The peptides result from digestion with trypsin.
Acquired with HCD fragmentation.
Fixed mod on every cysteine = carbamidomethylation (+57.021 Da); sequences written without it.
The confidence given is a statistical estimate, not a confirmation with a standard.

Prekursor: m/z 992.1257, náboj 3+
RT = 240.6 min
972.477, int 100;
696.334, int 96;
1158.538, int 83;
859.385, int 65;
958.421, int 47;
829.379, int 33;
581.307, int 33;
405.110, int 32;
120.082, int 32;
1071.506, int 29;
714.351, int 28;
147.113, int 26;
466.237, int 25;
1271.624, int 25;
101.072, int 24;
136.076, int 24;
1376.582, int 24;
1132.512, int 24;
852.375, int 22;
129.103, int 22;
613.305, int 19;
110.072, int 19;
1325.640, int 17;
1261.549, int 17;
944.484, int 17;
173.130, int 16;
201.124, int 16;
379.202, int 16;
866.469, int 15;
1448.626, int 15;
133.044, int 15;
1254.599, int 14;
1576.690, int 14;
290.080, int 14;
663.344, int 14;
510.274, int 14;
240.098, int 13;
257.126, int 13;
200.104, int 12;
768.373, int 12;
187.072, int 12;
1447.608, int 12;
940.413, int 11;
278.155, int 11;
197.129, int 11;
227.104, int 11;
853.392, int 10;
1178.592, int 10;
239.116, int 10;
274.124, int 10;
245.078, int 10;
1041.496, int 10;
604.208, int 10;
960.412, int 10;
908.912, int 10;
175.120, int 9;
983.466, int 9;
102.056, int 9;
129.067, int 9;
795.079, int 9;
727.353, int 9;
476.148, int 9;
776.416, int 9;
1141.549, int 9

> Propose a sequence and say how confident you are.
1. [-17.0265]-QRELADYLCEDAQQLSLEDTFSTMK | 99%

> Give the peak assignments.
mz,ion
147.113,y1+
278.155,y2+
379.202,y3+
466.237,y4+
613.305,y5+
714.351,y6+
829.379,y7+
958.421,y8+
1071.506,y9+
1158.538,y10+
1271.624,y11+
510.274,b4+
581.307,b5+
696.334,b6+
972.477,b8+
1132.512,b9+
1261.549,b10+
1376.582,b11+
1447.608,b12+
852.375,b14++
908.912,b15++
129.103,y1-H2O+
940.413,y8-H2O+
1254.599,y11-NH3+
944.484,a8+
173.130,LS-CO internal
187.072,AD internal
200.104,AQ internal
201.124,LS internal
245.078,ED internal
257.126,QQ internal
274.124,LC internal
290.080,CE internal
405.110,CED internal
476.148,CEDA internal
101.072,imm Q
102.056,imm E
120.082,imm F
133.044,imm C(cam)
136.076,imm Y

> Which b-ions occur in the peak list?
b4, b5, b6, b8, b9, b10, b11, b12, b14 and b15.